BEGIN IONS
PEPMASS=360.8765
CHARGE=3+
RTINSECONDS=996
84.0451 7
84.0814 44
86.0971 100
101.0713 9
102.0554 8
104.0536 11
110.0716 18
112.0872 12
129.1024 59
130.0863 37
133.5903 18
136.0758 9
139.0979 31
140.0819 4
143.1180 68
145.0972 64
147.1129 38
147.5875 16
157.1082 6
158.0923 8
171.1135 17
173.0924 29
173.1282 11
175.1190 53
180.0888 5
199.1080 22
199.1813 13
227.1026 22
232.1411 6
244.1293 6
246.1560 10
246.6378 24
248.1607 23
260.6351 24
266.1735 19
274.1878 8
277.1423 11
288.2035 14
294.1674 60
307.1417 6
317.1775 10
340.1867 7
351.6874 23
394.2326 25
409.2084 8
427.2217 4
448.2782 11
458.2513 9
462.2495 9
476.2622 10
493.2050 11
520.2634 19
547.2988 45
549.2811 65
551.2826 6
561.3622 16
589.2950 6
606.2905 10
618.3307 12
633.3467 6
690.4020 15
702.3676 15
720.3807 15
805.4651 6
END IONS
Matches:
  RHPELSLTK | 99%
Molecular formula: C47H81N15O14 | Theoretical neutral mass: 1079.6087 Da | Precursor mass error: -1.0 ppm | Share of listed intensity explained: 49% | Backbone bonds with an ion: 7 of 8 | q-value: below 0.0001 | Protein's organism: Frankia alni | Observed mass: 1079.608 Da
Peak identities:
84.0451  immonium E-H2O
84.0814  immonium K-NH3
86.0971  immonium L/I
102.0554  immonium E
110.0716  immonium H
112.0872  immonium R-NH3
129.1024  y1-H2O
130.0863  y1-NH3
147.1129  y1
147.5875  b2++
248.1607  y2
260.6351  b4++
266.1735  a2
277.1423  b2-NH3
294.1674  b2
317.1775  b5++
340.1867  PEL internal
351.6874  b6-H2O++
394.2326  y7++
427.2217  PELS internal
448.2782  y4
520.2634  b4
561.3622  y5
633.3467  b5
690.4020  y6
702.3676  b6-H2O
720.3807  b6

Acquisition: This sample is of Frankia alni ACN14a origin. Experimental condition: strain: ACN14a. Peptides were generated by digestion with trypsin. Instrument | Q Exactive.